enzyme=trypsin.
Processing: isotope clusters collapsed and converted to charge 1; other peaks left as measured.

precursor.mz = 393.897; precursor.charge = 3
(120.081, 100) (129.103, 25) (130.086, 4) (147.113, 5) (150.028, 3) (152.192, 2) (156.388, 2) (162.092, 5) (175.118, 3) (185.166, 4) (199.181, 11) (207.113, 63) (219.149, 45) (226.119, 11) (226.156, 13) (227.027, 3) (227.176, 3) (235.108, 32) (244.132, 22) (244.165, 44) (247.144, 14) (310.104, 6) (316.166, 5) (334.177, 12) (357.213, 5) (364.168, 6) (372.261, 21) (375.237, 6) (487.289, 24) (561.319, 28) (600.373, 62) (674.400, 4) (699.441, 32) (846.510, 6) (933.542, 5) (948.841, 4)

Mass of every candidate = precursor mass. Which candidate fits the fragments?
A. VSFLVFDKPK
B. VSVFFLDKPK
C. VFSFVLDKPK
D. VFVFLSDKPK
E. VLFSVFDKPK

VFSFVLDKPK, option C. Matched b and y ions: 6 for A, 5 for B, 10 for C, 6 for D and 4 for E.

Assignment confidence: 0.99
Explained peaks:
120.081 → F immonium
207.113 → internal FS-CO
600.373 → y5
219.149 → a2
244.165 → y2
699.441 → y6
235.108 → internal FS
129.103 → y1-H2O
487.289 → y4
244.132 → internal DK
372.261 → y3
247.144 → b2
226.156 → y2-H2O
334.177 → b3
846.510 → y7
147.113 → y1
933.542 → y8
357.213 → internal LDK
316.166 → b3-H2O
130.086 → y1-NH3